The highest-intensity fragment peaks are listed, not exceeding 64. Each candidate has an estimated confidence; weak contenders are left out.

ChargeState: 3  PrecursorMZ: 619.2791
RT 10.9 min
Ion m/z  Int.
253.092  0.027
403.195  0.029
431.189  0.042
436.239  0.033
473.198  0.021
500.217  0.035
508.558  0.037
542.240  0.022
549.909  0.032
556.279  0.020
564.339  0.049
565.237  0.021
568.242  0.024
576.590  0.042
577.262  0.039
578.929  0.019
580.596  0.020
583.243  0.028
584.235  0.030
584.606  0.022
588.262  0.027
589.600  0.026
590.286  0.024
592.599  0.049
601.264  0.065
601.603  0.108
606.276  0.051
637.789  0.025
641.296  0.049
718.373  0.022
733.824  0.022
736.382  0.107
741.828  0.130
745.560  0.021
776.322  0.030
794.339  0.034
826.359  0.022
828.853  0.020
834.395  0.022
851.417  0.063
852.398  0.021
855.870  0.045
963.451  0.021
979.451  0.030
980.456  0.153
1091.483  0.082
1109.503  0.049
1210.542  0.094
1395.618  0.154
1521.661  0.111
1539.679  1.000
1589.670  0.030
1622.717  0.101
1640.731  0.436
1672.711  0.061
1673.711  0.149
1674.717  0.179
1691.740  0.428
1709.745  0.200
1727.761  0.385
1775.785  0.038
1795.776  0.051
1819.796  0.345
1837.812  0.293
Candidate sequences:
1. GASTGSNATEEDGDKSTTK	0.99
Mods: none; Matched intensity: 56%; From protein: ATP-dependent clp protease ATP-binding subunit ClpA (clpA, A0A0H3C9D6); Neutral mass: 1854.815 Da
Fragment annotation:
436.239 → y4
564.339 → y5
576.590 → y17^3
641.296 → y12^2
718.373 → y7-H2O
736.382 → y7
741.828 → y14^2
834.395 → y8-NH3
851.417 → y8
855.870 → y17-NH3^2
980.456 → y9
1091.483 → y10-H2O
1109.503 → y10
1210.542 → y11
1395.618 → y13
1521.661 → y15-H2O
1539.679 → y15
1622.717 → y16-H2O
1640.731 → y16
1709.745 → y17-H2O
1727.761 → y17

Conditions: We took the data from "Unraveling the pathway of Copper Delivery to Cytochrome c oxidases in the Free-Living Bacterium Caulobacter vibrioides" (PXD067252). Derived from Caulobacter vibrioides NA1000. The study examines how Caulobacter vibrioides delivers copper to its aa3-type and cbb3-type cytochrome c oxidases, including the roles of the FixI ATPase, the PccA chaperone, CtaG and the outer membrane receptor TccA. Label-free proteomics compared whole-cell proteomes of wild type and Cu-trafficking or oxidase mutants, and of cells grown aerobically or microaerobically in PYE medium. Sample details: strain: NA1000; material: whole cells. Peptides were generated by digestion with trypsin. The experiment used timsTOF Pro as its mass spectrometer.